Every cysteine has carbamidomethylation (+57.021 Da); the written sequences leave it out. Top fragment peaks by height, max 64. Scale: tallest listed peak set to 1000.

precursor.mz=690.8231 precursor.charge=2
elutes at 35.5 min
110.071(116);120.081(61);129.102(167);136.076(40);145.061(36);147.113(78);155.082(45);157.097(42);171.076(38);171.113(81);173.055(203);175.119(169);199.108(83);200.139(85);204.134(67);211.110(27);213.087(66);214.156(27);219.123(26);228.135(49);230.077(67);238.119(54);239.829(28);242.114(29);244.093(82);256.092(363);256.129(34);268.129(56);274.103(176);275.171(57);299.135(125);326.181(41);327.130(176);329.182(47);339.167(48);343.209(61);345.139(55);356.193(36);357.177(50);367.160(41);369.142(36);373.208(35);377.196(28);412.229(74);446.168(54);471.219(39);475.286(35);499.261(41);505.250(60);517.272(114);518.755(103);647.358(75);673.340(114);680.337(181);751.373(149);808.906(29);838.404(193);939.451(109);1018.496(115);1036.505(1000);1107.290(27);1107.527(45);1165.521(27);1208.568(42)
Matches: {"[+43.0058]-ETAPTSAYSSPAR": "99%"}
Modifications: carbamylation on the N-terminus | Molecular formula: C57H89N17O23 | Theoretical neutral mass: 1379.6317 Da | Precursor mass error: -0.1 ppm | Share of listed intensity explained: 63% | From protein: Heat shock 70 kDa protein 12A (HSPA12A, O43301) | Species: Homo sapiens
Marked peaks:
136.076	immonium Y
145.061	a1
171.113	PT-CO internal
173.055	b1
175.119	y1
199.108	PT internal
238.119	SPA-H2O internal
256.092	b2-H2O
256.129	SPA internal
274.103	b2
326.181	y3-NH3
327.130	b3-H2O
343.209	y3
345.139	b3
357.177	APTS internal
412.229	y4-H2O
499.261	y5-H2O
517.272	y5
518.755	y10(2+)
680.337	y6
751.373	y7
838.404	y8
939.451	y9
1018.496	y10-H2O
1036.505	y10

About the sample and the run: The biological source of the sample is Homo sapiens. Sample details: clinical group: histologically normal; time: adult; material: spinal cord; extract: basic reversed-phase peptide fractionation; method: basic reversed-phase fractionation, LTQ Orbitrap Elite; fraction: 15. Proteins were proteolysed with trypsin. Fragmentation | HCD.